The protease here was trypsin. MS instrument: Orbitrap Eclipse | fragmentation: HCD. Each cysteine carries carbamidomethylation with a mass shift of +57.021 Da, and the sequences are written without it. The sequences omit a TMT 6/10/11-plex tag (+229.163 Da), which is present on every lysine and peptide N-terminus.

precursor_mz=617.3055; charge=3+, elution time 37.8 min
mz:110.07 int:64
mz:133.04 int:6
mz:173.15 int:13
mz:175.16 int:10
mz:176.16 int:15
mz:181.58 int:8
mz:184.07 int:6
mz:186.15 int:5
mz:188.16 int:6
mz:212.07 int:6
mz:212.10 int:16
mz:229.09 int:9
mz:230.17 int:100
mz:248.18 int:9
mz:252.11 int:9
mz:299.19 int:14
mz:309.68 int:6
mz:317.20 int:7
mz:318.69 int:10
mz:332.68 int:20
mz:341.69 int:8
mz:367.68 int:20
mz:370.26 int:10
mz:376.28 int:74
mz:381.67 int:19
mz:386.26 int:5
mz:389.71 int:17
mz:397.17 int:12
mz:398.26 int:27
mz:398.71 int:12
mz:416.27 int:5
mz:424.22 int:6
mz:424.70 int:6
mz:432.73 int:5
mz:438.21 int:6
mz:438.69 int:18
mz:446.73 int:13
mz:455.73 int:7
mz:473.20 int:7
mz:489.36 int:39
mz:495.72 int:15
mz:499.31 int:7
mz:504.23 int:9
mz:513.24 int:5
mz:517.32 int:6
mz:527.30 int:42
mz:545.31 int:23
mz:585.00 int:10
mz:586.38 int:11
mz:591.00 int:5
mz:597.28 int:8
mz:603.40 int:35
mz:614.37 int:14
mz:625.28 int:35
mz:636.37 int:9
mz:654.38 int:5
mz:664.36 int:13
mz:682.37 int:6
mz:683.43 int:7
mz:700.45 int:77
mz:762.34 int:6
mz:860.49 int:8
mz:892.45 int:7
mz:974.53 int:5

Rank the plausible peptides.
S(+79.97)VEHNNCPNLK (prob. 99%)

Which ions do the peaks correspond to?
110.07  immonium H
133.04  immonium C(cam)
212.10  internal PN
229.09  internal NN
230.17  whole tag
252.11  internal HN
332.68  b4-H3PO4^2
376.28  y1
381.67  b4^2
389.71  b5-H3PO4^2
397.17  b1
398.26  b2-H3PO4
438.69  b5^2
446.73  b6-H3PO4^2
489.36  y2
495.72  b6^2
527.30  b3-H3PO4
586.38  y3-NH3
597.28  a3
603.40  y3
625.28  b3
664.36  b4-H3PO4
683.43  y4-NH3
700.45  y4
762.34  b4
860.49  y5
892.45  b6-H3PO4
974.53  y6

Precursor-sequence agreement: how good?
The calculated m/z comes out at 617.3059, for an error of -0.7 ppm.

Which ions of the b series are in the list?
b1, b3, b4, b5 and b6.

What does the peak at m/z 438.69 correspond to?
The peak at m/z 438.69 belongs to b5^2, i.e. the first 5 residues (SVEHN), charge 2+.